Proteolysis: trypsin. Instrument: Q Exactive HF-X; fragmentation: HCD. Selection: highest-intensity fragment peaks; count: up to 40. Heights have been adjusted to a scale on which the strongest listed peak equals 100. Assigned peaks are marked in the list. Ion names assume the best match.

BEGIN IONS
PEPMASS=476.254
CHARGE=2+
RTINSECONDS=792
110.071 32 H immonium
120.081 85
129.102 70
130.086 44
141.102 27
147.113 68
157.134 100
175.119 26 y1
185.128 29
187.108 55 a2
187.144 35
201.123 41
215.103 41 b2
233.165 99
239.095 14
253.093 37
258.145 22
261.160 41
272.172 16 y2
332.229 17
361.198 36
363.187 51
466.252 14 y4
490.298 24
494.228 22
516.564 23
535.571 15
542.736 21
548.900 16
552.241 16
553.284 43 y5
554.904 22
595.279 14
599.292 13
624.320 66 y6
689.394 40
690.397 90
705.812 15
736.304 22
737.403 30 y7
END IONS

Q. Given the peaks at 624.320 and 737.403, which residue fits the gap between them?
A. A residue mass of 113.084, that of leucine or isoleucine (L/I), matches the observed gap of 113.083.

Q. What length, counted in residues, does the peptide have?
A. Number of residues: 9.

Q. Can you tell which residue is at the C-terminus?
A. Arginine, R.

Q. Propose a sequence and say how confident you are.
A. DVIASGHPR (almost certain)

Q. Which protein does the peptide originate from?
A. Dihydroorotase (A0A0F7SGR8), residues 229 to 237.

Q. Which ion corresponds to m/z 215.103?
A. mz=215.103; ion=b2; description=the first 2 residues (DV), charge 1+